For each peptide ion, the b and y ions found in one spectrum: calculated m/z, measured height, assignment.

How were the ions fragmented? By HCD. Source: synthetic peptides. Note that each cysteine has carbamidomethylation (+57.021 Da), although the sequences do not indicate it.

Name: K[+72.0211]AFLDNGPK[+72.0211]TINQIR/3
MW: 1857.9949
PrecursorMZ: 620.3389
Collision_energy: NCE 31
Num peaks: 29
175.12 42 y1
265.66 1 y4++
272.16 42 b2
288.20 14 y2
324.17 3 b5++
372.72 1 y6++
409.71 3 b7++
416.26 11 y3
419.23 40 b3
472.78 1 y7++
521.31 33 y8++
530.30 58 y4
532.31 7 b4
549.82 3 y9++
558.29 4 b9++
606.84 1 y10++
608.81 1 b10++
643.39 57 y5
647.34 19 b5
665.36 4 b11++
720.89 1 y12++
744.44 100 y6
761.38 4 b6
818.40 8 b7
842.95 1 b14++
915.46 25 b8
944.55 24 y7
1041.61 15 y8
1098.63 1 y9

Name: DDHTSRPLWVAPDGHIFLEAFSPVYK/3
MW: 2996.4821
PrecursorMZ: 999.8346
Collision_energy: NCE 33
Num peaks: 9
147.11 100 y1
310.18 46 y2
506.30 44 y4
639.81 32 b11++
842.89 69 b15++
1053.56 44 y9
1200.63 55 y10
1207.59 45 b10
1278.62 75 b11

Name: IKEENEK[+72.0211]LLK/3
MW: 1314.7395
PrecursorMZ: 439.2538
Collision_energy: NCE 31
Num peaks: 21
147.11 100 y1
187.14 5 y3++
242.19 11 b2
250.64 6 b4++
260.20 53 y2
351.72 3 y5++
371.23 5 b3
373.28 21 y3
472.24 14 b7++
500.27 13 b4
528.78 5 b8++
573.40 26 y4
601.83 33 y9++
614.31 5 b5
702.44 14 y5
743.36 12 b6
816.48 4 y6
943.47 6 b7
945.53 4 y7
1056.56 9 b8
1074.57 7 y8